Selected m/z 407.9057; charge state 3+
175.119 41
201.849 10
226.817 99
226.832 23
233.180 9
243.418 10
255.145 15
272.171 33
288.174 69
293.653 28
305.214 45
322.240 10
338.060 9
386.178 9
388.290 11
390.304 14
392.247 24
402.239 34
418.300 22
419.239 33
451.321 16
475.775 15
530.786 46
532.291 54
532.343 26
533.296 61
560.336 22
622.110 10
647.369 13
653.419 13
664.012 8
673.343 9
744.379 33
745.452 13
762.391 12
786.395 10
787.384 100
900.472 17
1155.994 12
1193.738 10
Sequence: [+304.2071]-IGGDRFPR
ID confidence: 0.99
Lower-ranked matches: none found
Calculated mass: 1220.6950 Da; Error: +0.2 ppm; Bond coverage: 6 of 7; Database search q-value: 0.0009; From protein: Fumarate hydratase class II (fumC, Q6MNE0); Location: 38-45; Precursor neutral mass: 1220.695 Da; Order not shown by the fragments: none
Marked peaks: 175.119 y1+, 272.171 y2+, 419.239 y3+, 288.174 y4++, 418.300 b1+, 532.343 b3+, 647.369 b4+, 402.239 b5++, 475.775 b6++, 255.145 y2-NH3+, 673.343 y5-NH3+, 786.395 y7-H2O+, 787.384 y7-NH3+, 390.304 a1+, 386.178 GGDR internal, 305.214 whole tag

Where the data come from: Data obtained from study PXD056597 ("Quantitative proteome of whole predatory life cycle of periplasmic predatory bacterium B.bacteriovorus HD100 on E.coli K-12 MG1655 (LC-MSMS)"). The sample derives from Bdellovibrio bacteriovorus HD100. Conditions of this sample: strain: HD100 and K-12 MG1655; material: cell pellet; genotype: wild type; medium: Ca/HEPES buffer. The proteins were cleaved with trypsin. Instrument for these spectra: Orbitrap Fusion Lumos.